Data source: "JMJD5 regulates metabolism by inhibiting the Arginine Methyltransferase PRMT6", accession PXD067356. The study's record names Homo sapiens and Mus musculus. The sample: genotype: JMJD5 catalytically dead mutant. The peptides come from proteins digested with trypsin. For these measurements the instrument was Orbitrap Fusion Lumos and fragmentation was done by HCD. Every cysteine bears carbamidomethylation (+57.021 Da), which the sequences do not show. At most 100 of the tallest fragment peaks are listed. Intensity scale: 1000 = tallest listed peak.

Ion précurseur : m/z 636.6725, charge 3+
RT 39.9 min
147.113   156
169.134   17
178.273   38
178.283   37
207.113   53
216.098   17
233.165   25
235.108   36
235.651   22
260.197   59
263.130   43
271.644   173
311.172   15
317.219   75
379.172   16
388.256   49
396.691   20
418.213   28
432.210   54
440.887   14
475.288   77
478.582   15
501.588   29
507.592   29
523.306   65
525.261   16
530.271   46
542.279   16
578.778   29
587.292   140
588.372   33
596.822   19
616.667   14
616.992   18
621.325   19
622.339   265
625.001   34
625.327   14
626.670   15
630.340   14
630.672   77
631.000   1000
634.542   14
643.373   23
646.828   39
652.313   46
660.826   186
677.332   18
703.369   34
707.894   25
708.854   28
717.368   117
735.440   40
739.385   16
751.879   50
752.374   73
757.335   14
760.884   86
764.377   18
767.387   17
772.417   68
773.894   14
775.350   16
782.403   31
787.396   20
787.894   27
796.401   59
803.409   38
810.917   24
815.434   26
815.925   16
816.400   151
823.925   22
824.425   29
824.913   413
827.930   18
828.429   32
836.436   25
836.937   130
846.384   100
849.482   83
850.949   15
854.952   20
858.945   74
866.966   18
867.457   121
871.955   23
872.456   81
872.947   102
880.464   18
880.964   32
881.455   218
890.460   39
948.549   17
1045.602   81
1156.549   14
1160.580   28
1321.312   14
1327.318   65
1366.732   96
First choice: [Carbamyl]-RARDYSAPVNFISAGLK
Posterior probability: 80%
Alternative assignments: none of these [20%]
Precursor neutral mass: 1906.996 Da
Annotated peaks:
m/z 147.113: y1
m/z 216.098: int(SAG)
m/z 260.197: y2
m/z 263.130: b4-NH3++
m/z 271.644: b4++
m/z 311.172: int(PVN)
m/z 317.219: y3
m/z 388.256: y4
m/z 396.691: b6++
m/z 432.210: b7++
m/z 475.288: y5
m/z 523.306: y10++
m/z 530.271: b9++
m/z 542.279: b4
m/z 578.778: b10-NH3++
m/z 587.292: b10++
m/z 588.372: y6
m/z 630.672: prec-H2O+++
m/z 631.000: prec-NH3+++
m/z 652.313: b11-NH3++
m/z 660.826: b11++
m/z 708.854: b12-NH3++
m/z 717.368: b12++
m/z 735.440: y7
m/z 751.879: b13-H2O++
m/z 752.374: b13-NH3++
m/z 760.884: b13++
m/z 775.350: b6-NH3
m/z 787.396: b14-H2O++
m/z 787.894: b14-NH3++
m/z 796.401: b14++
m/z 810.917: y15-NH3++
m/z 816.400: b15-NH3++
m/z 824.913: b15++
m/z 846.384: b7-NH3
m/z 849.482: y8
m/z 854.952: y16++
m/z 872.456: b16-H2O++
m/z 872.947: b16-NH3++
m/z 881.455: b16++
m/z 948.549: y9
m/z 1045.602: y10
m/z 1156.549: b10-NH3
m/z 1366.732: y13